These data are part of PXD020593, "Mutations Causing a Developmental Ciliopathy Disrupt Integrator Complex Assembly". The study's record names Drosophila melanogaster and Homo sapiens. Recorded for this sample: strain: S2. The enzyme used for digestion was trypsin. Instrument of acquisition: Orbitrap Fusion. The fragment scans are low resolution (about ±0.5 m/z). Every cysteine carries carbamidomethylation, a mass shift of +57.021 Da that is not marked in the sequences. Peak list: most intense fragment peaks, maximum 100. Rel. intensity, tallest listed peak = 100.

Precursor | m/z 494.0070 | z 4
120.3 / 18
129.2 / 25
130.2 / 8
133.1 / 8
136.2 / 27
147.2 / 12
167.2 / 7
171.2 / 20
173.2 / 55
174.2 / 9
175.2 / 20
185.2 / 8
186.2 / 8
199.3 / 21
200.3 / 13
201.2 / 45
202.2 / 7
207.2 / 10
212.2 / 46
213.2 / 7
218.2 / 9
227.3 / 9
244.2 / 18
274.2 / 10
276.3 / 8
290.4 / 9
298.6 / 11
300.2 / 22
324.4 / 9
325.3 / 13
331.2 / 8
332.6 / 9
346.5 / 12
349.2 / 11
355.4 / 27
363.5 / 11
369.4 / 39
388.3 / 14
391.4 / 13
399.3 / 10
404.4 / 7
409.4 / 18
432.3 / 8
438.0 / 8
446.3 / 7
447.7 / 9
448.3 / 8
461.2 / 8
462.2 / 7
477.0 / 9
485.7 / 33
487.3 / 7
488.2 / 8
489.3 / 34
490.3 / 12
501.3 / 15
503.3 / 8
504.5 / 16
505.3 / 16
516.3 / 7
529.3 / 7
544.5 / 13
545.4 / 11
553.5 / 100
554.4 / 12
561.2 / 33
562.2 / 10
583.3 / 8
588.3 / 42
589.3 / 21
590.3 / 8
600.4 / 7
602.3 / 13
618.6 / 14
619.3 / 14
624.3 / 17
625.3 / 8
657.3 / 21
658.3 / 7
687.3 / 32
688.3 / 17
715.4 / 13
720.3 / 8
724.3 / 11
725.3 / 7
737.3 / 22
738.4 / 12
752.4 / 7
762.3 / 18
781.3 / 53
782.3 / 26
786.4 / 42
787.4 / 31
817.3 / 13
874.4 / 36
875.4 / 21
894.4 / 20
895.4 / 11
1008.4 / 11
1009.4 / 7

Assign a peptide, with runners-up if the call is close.
#1 FKGQYLMPNIGYGSNKR	99%

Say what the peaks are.
136.2 immonium Y, 167.2 b3++, 175.2 y1, 276.3 b2, 369.4 y10+++ or b6++, 391.4 y7++, 447.7 y8++, 461.2 b4, 487.3 y4-NH3, 553.5 y10++, 561.2 y5, 562.2 y5 M+1, 624.3 b5, 720.3 b6-NH3, 724.3 y6, 737.3 b6, 738.4 b6 M+1, 781.3 y7, 782.3 y7 M+1, 894.4 y8, 895.4 y8 M+1, 1008.4 y9, 1009.4 y9 M+1

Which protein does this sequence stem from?
Large ribosomal subunit protein eL32 (RpL32, P04359, Drosophila melanogaster), residues 48 to 64; number of other genes with the same peptide: 1.

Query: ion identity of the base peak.
Peak at m/z 553.5, assigned y10++: the last 10 residues (PNIGYGSNKR), charge 2+.